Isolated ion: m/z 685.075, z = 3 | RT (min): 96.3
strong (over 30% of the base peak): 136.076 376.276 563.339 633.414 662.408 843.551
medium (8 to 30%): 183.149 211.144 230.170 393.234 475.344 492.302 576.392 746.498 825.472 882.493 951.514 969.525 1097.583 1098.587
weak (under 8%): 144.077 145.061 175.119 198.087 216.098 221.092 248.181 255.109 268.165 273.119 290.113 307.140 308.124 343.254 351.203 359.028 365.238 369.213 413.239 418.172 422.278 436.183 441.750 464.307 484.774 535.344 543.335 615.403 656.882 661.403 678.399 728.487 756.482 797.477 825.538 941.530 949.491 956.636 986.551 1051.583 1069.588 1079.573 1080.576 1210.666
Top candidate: (tmt)-YVAVYGSQLPIGTVK(tmt) - high, 99%
Chemical formula: C91[13C]8H159N19[15N]2O25 | Monoisotopic mass: 2052.2025 Da | Matched intensity: 93% | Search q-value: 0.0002 | Precursor neutral mass: 2052.203 Da
Annotation: 136.076 [immonium Y] | 145.061 [internal-GS] | 183.149 [internal-LP-CO] | 198.087 [internal-SQ-H2O] | 211.144 [internal-LP] | 216.098 [internal-SQ] | 221.092 [internal-YG] | 230.170 [whole tag] | 255.109 [internal-GSQ-H2O] | 268.165 [internal-PIG] | 273.119 [internal-GSQ] | 290.113 [internal-YGS-H2O] | 308.124 [internal-YGS] | 365.238 [a1] | 369.213 [internal-PIGT] | 376.276 [y1] | 393.234 [b1] | 422.278 [y6^2] | 436.183 [internal-YGSQ] | 464.307 [a2] | 475.344 [y2] | 492.302 [b2] | 535.344 [a3] | 563.339 [b3] | 576.392 [y3] | 615.403 [y4-H2O] | 633.414 [y4] | 662.408 [b4] | 728.487 [y5-H2O] | 746.498 [y5] | 797.477 [a5] | 825.472 [b5] | 825.538 [y6-H2O] | 843.551 [y6] | 882.493 [b6] | 941.530 [a7] | 951.514 [b7-H2O] | 956.636 [y7] | 969.525 [b7] | 1069.588 [a8] | 1079.573 [b8-H2O] | 1080.576 [b8-H2O+i] | 1097.583 [b8] | 1098.587 [b8+i] | 1210.666 [b9]

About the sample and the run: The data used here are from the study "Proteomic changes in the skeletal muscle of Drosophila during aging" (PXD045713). Sample origin: Drosophila melanogaster. Sample details: run type: fraction series; strain: w1118; material: thorax (skeletal muscle), male; mixed conditions: age 1 week and 8 weeks; fraction: 11. Digestion: trypsin. Instrument: Orbitrap Fusion; fragmentation: HCD.